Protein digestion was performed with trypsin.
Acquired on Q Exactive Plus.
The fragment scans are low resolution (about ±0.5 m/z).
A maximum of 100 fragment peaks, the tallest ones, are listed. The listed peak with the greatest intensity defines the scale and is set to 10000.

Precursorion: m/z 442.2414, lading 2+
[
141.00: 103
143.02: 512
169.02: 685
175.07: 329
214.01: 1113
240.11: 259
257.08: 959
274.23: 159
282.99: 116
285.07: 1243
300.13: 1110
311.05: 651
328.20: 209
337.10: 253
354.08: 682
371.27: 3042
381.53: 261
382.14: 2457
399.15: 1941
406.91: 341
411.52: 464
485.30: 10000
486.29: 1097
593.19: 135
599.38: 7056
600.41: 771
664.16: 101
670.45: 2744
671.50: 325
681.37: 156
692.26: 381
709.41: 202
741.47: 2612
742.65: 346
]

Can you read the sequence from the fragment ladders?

Precursor m/z 442.2414, charge 2+, neutral mass 882.468 Da.

The y series is read from the C-terminus and starts from water plus a proton (19.018):
y1 175.07: +156.05 = R
y2 274.23: +99.16 = V
y4 485.30: +211.07 = a gap, perhaps N + P
y5 599.38: +114.08 = N
y6 670.45: +71.07 = A
y7 741.47: +71.02 = A
Last y ion to whole peptide (MH+): 142.01 = possibly A + A

b ions in order from the N-terminus, measured from a proton (1.007):
b2 143.02: +142.01 = possibly A + A
b3 214.01: +70.99 = A
b4 285.07: +71.06 = A
b5 399.15: +114.08 = N
b? 709.41: +310.26 = a gap, perhaps F + Y, or M(+15.99) + Y
The last b ion falls 156.05 short of MH+ minus water, which corresponds to R

What the steps support is <gap 142.01>AAN<gap 211.07>VR; they leave the rest open.

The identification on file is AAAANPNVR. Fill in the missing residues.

142.01: AA, 142.074 by calculation
211.07: PN, 211.096 by calculation
Peptide mass: 882.467 Da (calculated).

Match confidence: 0.99
Peak annotations: {"143.02": "b(2)", "175.07": "y(1)", "214.01": "b(3)", "257.08": "y(2)-NH3 or a(4)", "274.23": "y(2)", "285.07": "b(4)", "300.13": "y(5)++", "371.27": "y(7)++", "382.14": "b(5)-NH3", "399.15": "b(5)", "406.91": "y(8)++", "485.30": "y(4)", "486.29": "y(4) isotope", "593.19": "b(7)-NH3", "599.38": "y(5)", "600.41": "y(5) isotope", "670.45": "y(6)", "671.50": "y(6) isotope", "692.26": "b(8)-NH3", "709.41": "b(8)", "741.47": "y(7)", "742.65": "y(7) isotope"}